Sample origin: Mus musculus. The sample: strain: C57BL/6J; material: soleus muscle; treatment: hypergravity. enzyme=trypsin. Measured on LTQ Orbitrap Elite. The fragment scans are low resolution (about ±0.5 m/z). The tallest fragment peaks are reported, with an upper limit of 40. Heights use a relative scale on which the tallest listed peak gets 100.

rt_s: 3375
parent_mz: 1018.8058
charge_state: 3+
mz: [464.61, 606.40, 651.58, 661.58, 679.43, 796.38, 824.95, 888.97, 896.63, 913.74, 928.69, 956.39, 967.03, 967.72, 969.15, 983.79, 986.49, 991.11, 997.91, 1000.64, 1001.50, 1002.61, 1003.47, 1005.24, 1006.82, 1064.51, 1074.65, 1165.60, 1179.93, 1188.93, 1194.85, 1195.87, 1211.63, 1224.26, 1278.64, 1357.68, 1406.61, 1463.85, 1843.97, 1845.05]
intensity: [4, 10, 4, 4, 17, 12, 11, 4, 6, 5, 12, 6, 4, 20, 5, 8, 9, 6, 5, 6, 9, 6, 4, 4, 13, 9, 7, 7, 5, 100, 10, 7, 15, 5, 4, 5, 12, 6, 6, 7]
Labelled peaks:
1211.63  y13
606.40  y13 2+
796.38  y17 2+
824.95  y18 2+
888.97  y19 2+
1188.93  y25 2+
1224.26  y26 2+
1357.68  y29 2+
679.43  b8
1074.65  b12
1278.64  b14
1406.61  b15
1463.85  b16
1843.97  b20
913.74  b20-H2O 2+
928.69  y10 or b11-H2O
1845.05  b20 isotope
Ranked matches: {"GLP[+15.9949]GPP[+15.9949]GAPGP[+15.9949]QGFQGPPGEPGEP[+15.9949]GGSGPMGPR": "outside chance, 20%", "GLP[+15.9949]GPP[+15.9949]GAP[+15.9949]GPQGFQGPPGEPGEPGGSGPMGP[+15.9949]R": "outside chance, 15%", "other": "favoured, 65%"}
Observed mass: 3053.396 Da